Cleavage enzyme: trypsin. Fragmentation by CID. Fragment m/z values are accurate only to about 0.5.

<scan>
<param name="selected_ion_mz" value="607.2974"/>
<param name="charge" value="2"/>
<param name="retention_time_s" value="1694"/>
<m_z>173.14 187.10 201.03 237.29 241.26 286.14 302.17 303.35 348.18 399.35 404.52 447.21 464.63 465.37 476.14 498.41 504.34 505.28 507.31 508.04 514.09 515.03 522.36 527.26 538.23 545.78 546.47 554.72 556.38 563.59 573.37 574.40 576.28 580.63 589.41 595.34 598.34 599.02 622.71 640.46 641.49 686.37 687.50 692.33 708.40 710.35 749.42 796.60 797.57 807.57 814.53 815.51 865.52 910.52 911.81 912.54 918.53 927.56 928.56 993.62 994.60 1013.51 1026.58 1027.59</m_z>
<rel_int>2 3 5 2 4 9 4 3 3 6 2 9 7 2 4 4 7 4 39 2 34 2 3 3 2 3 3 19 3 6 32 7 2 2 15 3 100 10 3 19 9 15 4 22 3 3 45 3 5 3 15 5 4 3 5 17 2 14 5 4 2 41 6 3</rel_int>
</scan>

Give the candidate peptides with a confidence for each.
- TVTYGPYEQR (0.99)

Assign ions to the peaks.
598.34 p-H2O++, 749.42 y6, 1013.51 y8, 507.31 y8++, 692.33 y5, 912.54 y7, 447.21 b4-H2O, 286.14 y2-NH3, 504.34 b5-H2O, 201.03 b2, 302.17 b3, 522.36 b5, 595.34 y4, 173.14 a2, 465.37 b4

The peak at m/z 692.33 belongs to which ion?
The peak at m/z 692.33 is the ion y5, which here means the last 5 residues (PYEQR), charge 1+.

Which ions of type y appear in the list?
y4, y5, y6, y7 and y8.